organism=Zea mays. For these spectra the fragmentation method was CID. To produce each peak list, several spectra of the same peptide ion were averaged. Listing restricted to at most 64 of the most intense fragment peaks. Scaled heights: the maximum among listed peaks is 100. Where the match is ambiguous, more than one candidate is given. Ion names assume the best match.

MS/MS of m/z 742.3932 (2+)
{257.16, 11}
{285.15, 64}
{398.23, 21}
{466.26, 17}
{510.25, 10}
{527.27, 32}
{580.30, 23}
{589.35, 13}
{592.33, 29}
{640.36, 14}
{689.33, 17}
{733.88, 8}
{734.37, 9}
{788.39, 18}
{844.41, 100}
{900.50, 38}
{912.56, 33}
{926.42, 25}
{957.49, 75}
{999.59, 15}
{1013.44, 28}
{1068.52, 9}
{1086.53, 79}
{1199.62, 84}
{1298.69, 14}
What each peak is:
mz,ion
466.26,y4
580.30,y5
844.41,y7
957.49,y8
1086.53,y9
1199.62,y10
1298.69,y11
285.15,b3
398.23,b4
527.27,b5
640.36,b6
1068.52,y9-H2O
510.25,b5-NH3
257.16,a3
Suggested sequence: NAVLELTYNYGVK (confidence 0.99)
Theoretical neutral mass: 1482.7718 Da; Matched intensity: 70%